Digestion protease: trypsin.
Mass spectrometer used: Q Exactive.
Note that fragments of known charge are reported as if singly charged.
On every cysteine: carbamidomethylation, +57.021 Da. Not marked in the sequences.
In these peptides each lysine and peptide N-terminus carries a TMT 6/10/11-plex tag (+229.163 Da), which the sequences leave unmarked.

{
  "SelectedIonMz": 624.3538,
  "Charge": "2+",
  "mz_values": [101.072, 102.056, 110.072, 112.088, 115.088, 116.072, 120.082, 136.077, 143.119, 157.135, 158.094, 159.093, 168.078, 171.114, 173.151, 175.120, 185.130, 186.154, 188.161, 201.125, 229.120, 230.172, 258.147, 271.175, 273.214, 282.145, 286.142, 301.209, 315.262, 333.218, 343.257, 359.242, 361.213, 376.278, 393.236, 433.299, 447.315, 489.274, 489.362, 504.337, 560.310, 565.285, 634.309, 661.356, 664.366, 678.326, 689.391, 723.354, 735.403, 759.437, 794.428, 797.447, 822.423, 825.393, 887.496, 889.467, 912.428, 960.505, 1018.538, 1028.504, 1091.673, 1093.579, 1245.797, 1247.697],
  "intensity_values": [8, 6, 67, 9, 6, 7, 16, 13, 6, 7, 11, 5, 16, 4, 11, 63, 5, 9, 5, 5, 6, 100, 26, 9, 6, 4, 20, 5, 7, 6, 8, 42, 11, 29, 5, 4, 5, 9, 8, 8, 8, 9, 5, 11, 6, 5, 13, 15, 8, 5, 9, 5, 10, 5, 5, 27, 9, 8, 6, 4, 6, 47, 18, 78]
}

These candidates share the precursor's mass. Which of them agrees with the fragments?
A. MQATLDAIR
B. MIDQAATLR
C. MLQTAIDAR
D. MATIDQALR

The answer is A, MQATLDAIR. The counts of b and y ions that match are 10 for A, 4 for B, 3 for C and 6 for D.

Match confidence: very strong, 99%
Peak labels:
tag ion 230.172
p 1247.697
y1 175.120
y3 359.242
b6 889.467
b4 661.356
y1-NH3 158.094
b1 361.213
imm(R-NH3) 112.088
y2-NH3 271.175
b2 489.274
b7 960.505
b3 560.310
imm(Q) 101.072
a1 333.218
y8 887.496
y7 759.437